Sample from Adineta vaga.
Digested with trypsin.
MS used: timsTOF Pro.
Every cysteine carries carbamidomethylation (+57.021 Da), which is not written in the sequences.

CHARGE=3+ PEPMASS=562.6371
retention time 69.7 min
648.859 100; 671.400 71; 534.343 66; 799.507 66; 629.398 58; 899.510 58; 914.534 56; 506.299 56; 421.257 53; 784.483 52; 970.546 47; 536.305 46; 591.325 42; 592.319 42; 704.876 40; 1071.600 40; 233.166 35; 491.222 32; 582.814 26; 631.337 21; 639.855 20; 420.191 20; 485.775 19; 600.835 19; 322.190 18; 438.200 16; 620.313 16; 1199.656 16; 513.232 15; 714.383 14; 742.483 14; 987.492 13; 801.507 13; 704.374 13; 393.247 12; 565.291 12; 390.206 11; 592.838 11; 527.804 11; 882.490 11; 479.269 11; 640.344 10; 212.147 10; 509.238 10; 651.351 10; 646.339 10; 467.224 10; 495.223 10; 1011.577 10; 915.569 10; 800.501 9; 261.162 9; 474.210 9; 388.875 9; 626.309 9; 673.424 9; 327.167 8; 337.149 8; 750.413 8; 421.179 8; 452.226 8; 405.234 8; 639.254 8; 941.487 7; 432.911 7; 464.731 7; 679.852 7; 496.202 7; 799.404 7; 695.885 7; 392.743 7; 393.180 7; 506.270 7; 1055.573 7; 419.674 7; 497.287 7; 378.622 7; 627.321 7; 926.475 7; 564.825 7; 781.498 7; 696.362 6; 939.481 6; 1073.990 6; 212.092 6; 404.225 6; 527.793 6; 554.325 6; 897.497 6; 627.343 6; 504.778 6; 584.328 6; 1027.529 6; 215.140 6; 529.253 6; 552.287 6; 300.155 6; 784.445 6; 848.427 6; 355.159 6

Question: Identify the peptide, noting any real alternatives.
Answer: FIEPQTADLHLVFR (prob. 99%)

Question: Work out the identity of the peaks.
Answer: 233.166 a(2), 261.162 b(2), 300.155 ADL internal, 322.190 y(2), 327.167 PQT internal, 390.206 b(3), 392.743 y(6)++, 404.225 y(3)-NH3, 421.257 y(3), 432.911 y(11)+++, 485.775 y(8)++, 497.287 HLVF internal, 513.232 PQTAD internal, 527.793 y(9)-NH3++, 534.343 y(4), 536.305 y(9)++, 591.325 y(10)-H2O++, 639.855 y(11)-H2O++, 640.344 y(11)-NH3++, 648.859 y(11)++, 671.400 y(5), 704.374 y(12)-H2O++, 704.876 y(12)-NH3++, 784.483 y(6), 882.490 y(7)-NH3, 899.510 y(7), 970.546 y(8), 1071.600 y(9), 1199.656 y(10)